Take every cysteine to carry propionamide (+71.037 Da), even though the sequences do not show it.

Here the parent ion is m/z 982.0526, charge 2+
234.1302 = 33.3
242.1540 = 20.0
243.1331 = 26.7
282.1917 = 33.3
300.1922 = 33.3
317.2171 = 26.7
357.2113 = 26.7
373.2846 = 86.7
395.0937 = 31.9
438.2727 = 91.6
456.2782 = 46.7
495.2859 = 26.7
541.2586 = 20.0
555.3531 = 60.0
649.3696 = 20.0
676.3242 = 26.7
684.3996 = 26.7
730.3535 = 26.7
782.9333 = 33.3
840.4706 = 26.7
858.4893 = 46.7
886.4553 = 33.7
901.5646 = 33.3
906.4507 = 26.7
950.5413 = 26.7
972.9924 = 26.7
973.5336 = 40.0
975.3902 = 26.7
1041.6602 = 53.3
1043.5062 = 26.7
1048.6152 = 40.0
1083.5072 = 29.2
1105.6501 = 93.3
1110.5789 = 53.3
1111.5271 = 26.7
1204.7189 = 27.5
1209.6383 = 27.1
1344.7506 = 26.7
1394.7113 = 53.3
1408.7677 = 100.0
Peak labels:
mz,ion
373.28,y3+ +LLK
901.56,y9+
1048.62,y10+ +M[Oxidation]
1105.65,y11+ +G
1204.72,y12+ +V
1408.77,y14+ +GM[Oxidation]
782.93,y16++ +GV
300.19,b3+ +VTV
456.28,b5+ +VG
555.35,b6+ +V
858.49,b9+ +GM[Oxidation]V
438.27,b5-H2O+
840.47,b9-H2O+
973.53,parent-NH3++
Peptide: VTVVGVGM[Oxidation]VGM[Oxidation]ASAVSILLK (confidence 90%)
Elemental formula: C86H155N21O26S2
Bond coverage: 9 of 19
Source protein: L-lactate dehydrogenase (ldha, A0A8C4EFY2)
Position in protein: 31-50
Protein's organism: Dicentrarchus labrax
Measured neutral mass: 1962.091 Da
Order not fixed by the main ion series: V1-V3, G7-M8, A12-I17, L18-K20

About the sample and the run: Sample origin: Dicentrarchus labrax. Recorded for this sample: run type: pooled QC. Peptides were generated by digestion with trypsin. The mass spectrometer was TripleTOF 5600.